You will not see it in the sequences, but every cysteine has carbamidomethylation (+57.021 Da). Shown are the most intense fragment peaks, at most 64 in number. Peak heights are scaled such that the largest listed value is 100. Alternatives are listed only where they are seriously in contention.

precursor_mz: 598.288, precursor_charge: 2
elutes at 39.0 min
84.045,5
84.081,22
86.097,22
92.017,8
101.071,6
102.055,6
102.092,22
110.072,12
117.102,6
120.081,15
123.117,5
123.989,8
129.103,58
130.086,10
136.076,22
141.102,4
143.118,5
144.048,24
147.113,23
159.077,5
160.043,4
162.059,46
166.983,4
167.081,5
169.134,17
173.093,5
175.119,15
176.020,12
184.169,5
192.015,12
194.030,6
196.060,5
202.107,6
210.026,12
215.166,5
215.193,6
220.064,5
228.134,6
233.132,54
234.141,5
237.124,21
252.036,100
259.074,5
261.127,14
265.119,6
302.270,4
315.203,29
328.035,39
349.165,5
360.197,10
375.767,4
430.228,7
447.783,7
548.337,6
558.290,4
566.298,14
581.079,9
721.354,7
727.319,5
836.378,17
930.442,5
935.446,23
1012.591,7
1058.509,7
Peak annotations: 84.045: Q-NH3 immonium, 84.081: K-NH3 immonium, 86.097: L/I immonium, 101.071: Q immonium, 129.103: y1-H2O, 130.086: y1-NH3, 136.076: Y immonium, 147.113: y1, 233.132: a2, 261.127: b2, 315.203: y3, 360.197: b3, 430.228: y4, 558.290: y5, 721.354: y6, 836.378: y7, 935.446: y8
Putative peptide: M[Oxidation]IVDYQDPAK
Assignment confidence: 99%
Other contenders: none in contention
Modified residues: oxidation on M1 | Formula: C52H82N12O18S | Intensity explained: 38% | Bond coverage: 7 of 9 | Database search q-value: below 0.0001 | Protein match: Soluble NSF Attachment Protein (SNAP) Receptor (SNARE) (SNR10, D7G927) | Residues: 126-135 | Taxon: Ectocarpus siliculosus | Residues the ladder does not order: M1-I2, P8-A9

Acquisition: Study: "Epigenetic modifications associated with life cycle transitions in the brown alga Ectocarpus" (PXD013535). The sample was taken from Ectocarpus siliculosus. Sample conditions: strain: Ec32; material: histones from isolated nuclei; extract: acid-extracted histones, SDS-PAGE gel band, protease digest. enzyme=trypsin. The measurements used Q Exactive HF-X as the mass spectrometer and HCD for fragmentation.